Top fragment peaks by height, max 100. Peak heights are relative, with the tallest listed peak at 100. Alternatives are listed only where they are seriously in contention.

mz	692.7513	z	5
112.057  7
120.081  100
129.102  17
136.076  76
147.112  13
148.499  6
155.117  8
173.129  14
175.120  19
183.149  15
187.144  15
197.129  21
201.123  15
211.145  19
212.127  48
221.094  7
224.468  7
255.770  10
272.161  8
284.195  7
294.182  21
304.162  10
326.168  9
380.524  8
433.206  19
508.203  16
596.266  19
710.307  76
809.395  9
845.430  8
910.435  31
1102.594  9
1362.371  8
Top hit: YGDTAVLSTATASKEPKPLDFFPLTVNYEER (prob. 0.90)
Mods: none | Molecular formula: C157H239N37O51 | Calculated monoisotopic mass: 3458.7246 Da | Precursor error: -1.3 ppm | Cleavages seen: 8 of 30 | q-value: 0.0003 | Order not shown by the fragments: Y1-G2, D3-A5, V6-L24, T25-V26
Ions assigned: y_1+ at 175.120; y_2+ at 304.162; y_3+ at 433.206; y_4+ at 596.266; y_5+ at 710.307; y_7+ at 910.435; b_2+ at 221.094; b_5+ at 508.203; y_18-H2O++ at 1102.594; internal LS-CO at 173.129; internal PL-CO at 183.149; internal LS at 201.123; internal PL at 211.145; internal TAV at 272.161; Imm-F at 120.081; Imm-Y at 136.076

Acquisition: Organism: Bacillus subtilis subsp. subtilis str. 168. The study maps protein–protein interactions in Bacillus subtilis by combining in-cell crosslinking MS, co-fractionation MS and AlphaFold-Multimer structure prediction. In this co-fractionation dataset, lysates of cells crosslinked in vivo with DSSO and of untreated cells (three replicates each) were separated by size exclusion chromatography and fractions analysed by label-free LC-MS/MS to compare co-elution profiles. Cleaved with trypsin. Source instrument: Q Exactive.